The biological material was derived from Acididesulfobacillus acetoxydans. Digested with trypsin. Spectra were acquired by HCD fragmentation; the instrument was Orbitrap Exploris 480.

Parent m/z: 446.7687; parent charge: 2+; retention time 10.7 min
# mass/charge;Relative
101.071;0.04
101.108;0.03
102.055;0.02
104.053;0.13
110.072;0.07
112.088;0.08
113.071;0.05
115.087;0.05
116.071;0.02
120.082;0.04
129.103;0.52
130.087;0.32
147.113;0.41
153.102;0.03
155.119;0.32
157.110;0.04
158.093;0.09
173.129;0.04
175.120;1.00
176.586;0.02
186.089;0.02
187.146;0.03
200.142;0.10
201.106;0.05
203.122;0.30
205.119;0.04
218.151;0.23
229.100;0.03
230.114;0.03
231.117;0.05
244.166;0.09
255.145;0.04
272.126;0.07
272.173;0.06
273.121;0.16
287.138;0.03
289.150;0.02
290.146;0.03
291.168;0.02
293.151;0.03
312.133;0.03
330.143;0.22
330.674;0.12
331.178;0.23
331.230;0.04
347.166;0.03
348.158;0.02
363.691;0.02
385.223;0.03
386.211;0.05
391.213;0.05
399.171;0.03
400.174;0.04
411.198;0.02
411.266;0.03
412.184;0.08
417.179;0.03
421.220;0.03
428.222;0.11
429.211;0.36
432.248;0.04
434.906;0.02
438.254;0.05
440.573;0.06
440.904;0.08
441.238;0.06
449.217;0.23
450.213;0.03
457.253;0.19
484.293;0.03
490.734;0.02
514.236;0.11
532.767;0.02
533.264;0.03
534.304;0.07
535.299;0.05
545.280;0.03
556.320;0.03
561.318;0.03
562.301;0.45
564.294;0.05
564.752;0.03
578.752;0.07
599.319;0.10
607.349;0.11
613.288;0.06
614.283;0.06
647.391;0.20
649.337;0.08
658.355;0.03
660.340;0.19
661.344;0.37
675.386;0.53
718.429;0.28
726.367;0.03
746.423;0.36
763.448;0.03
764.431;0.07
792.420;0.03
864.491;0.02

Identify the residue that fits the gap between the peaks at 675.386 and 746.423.
For a gap of 71.037, the match is alanine (A), with residue mass 71.037.

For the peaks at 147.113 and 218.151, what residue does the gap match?
Observed 71.038, residue mass 71.037, matched to alanine (A).

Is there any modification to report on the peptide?
No, there is none to report.

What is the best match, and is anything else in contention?
- RYEILAK, probability 90%

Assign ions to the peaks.
147.113,y1
218.151,y2
449.217,b3
562.301,b4
675.386,b5
746.423,b6
129.103,y1-18
130.087,y1-17
200.142,y2-18
545.280,b4-17
658.355,b5-17
421.220,a3
534.304,a4
647.391,a5
718.429,a6
438.254,prec-17(2+)
101.108,imm. K
102.055,imm. E
112.088,imm. R-17

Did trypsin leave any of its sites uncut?
n = 1; after R1.